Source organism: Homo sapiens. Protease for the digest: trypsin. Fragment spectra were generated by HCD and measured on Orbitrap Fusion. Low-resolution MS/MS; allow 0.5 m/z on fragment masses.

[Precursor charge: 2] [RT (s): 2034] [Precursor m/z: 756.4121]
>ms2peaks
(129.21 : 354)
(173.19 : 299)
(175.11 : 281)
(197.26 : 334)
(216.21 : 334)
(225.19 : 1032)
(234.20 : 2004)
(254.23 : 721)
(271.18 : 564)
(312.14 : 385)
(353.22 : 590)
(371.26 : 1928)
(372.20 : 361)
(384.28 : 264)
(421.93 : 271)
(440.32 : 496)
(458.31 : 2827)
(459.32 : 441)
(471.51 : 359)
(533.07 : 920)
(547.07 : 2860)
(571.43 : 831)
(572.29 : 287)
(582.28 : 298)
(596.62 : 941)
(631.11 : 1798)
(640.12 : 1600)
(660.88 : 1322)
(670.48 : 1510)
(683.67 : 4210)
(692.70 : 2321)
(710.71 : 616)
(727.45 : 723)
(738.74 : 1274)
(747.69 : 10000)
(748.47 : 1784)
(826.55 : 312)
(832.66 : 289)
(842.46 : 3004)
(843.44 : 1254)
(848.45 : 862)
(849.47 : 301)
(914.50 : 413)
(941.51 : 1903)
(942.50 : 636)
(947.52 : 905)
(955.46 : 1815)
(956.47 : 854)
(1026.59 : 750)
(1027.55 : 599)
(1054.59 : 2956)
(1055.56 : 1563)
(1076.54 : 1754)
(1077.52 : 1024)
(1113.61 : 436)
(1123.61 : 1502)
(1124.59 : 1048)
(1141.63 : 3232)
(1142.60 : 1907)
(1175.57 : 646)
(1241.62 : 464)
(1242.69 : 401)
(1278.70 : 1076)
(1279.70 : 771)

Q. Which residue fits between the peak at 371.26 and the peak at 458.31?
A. Between the peaks lies a gap of 87.05, matching serine (S), for which the residue mass is 87.03.

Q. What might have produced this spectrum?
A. NRITLEDVISHSK - 99%

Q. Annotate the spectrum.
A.
mz,ion
234.20,y2 +SK
371.26,y3 +H
458.31,y4 +S
571.43,y5 +I
670.48,y6 +V
914.50,y8 +ED
1241.62,y11 +ITL
271.18,b2 +NR
384.28,b3 +I
727.45,b6 +TLE
842.46,b7 +D
941.51,b8 +V
1054.59,b9 +I
1141.63,b10 +S
1278.70,b11 +H
640.12,b11++
683.67,b12++ +S
129.21,y1-H2O
216.21,y2-H2O
353.22,y3-H2O
440.32,y4-H2O
254.23,b2-NH3
1123.61,b10-H2O
1026.59,a9
1113.61,a10
747.69,precursor-H2O++
372.20,y3 13C
459.32,y4 13C
572.29,y5 13C
843.44,b7 13C
942.50,b8 13C
1055.56,b9 13C
1142.60,b10 13C
1242.69,y11 13C
1279.70,b11 13C

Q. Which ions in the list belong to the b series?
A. b2, b3, b6, b7, b8, b9, b10, b11 and b12.